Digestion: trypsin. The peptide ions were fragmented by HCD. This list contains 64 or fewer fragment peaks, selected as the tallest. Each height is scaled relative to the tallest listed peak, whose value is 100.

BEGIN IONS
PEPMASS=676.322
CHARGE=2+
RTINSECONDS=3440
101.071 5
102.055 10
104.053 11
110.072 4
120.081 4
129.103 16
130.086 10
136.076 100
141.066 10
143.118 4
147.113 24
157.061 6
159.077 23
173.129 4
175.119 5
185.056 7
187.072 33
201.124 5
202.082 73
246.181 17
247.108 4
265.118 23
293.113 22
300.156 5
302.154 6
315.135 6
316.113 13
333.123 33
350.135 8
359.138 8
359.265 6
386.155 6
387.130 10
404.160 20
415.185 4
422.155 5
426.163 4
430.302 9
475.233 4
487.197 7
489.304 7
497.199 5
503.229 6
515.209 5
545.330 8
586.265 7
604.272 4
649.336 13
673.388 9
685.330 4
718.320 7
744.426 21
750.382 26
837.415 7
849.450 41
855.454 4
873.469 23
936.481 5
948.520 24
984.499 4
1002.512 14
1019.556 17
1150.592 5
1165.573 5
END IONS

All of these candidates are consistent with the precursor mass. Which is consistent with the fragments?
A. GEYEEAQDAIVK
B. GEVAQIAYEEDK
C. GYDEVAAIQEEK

A: GEYEEAQDAIVK. b and y ions matched to peaks: 12 for A, 3 for B and 1 for C.

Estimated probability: 0.99
Ions assigned: 147.113 (y1), 246.181 (y2), 359.265 (y3), 430.302 (y4), 545.330 (y5), 673.388 (y6), 744.426 (y7), 873.469 (y8), 1002.512 (y9), 1165.573 (y10), 187.072 (b2), 350.135 (b3), 129.103 (y1-H2O), 130.086 (y1-NH3), 855.454 (y8-H2O), 984.499 (y9-H2O), 159.077 (a2), 300.156 (int DAI), 422.155 (int EYE), 101.071 (imm Q), 102.055 (imm E), 136.076 (imm Y)